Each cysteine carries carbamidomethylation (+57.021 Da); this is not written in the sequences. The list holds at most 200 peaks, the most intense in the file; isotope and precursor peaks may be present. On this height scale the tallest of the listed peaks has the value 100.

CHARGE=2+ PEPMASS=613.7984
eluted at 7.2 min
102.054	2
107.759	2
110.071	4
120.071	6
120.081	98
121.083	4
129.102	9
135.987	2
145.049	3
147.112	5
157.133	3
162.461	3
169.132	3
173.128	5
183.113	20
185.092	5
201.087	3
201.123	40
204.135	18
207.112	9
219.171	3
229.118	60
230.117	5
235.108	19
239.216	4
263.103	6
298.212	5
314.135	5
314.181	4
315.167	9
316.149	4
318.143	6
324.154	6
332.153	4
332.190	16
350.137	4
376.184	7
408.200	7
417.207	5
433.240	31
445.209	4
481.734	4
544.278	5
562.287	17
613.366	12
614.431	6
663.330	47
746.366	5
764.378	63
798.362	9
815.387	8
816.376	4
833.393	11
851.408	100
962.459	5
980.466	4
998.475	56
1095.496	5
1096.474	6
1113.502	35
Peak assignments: y(1) +K at 147.112 | y(2) +G at 204.135 | y(3) +Q at 332.190 | y(4) +T at 433.240 | y(5) +E at 562.287 | y(6) +T at 663.330 | y(7) +T at 764.378 | y(8) +S at 851.408 | y(9) +F at 998.475 | y(10) +D at 1113.502 | b(2) +LD at 229.118 | b(3) +F at 376.184 | y(1)-H2O at 129.102 | y(3)-H2O at 314.181 | y(3)-NH3 at 315.167 | y(5)-H2O at 544.278 | y(7)-H2O at 746.366 | y(8)-H2O at 833.393 | y(8)-H2O++ at 417.207 | y(9)-H2O at 980.466 | y(10)-H2O at 1095.496 | y(10)-NH3 at 1096.474 | b(4)-H2O at 445.209 | a(2) at 201.123 | int. FS-CO at 207.112 | int. FS at 235.108 | int. DF at 263.103 | int. DFS at 350.137 | imm. E at 102.054 | imm. F at 120.081 | imm. F M+1 at 121.083
Leading candidate: LDFSTTETQGK - 0.99
Modified residues: none | Elemental formula: C52H83N13O21 | Precursor mass error: -0.3 ppm | Backbone bonds with an ion: 10 of 10 | Order taken from the database: none

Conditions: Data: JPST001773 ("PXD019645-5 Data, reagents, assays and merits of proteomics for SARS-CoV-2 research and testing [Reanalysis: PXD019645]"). The enzyme used for digestion was trypsin. The measurements were made on Orbitrap Fusion Lumos.